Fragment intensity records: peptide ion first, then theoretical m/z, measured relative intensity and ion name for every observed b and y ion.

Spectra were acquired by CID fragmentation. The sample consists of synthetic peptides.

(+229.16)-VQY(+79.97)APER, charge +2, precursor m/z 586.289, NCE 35
175.119 21 y1
304.162 3 y2
329.239 32 b1
358.144 2 y5(2+)
401.214 27 y3
422.173 2 y6(2+)
457.297 19 b2
472.251 14 y4
700.327 30 b3
715.281 16 y5
771.364 100 b4
843.340 15 y6
868.417 6 b5
997.459 93 b6

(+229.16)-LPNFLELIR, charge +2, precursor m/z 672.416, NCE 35
343.254 35 b1
401.287 13 y3
501.293 2 y8(2+)
530.330 2 y4
554.350 3 b3
643.414 3 y5
701.418 7 b4
790.482 2 y6
814.502 5 b5
904.525 2 y7
943.545 22 b6
1001.578 100 y8
1056.629 10 b7
1169.713 10 b8

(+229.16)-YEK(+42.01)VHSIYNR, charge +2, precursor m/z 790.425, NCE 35
289.162 3 y2
393.234 24 b1
452.225 14 y3
464.758 8 b5(2+)
508.274 12 b6(2+)
522.276 39 b2
529.791 1 y8(2+)
564.816 4 b7(2+)
565.309 24 y4
594.312 4 y9(2+)
646.348 16 b8(2+)
652.341 30 y5
692.382 100 b3
791.450 2 b4
888.469 19 y7
928.509 23 b5
1015.541 9 b6
1058.574 21 y8
1128.625 5 b7
1187.617 11 y9
1291.688 2 b8
1405.731 11 b9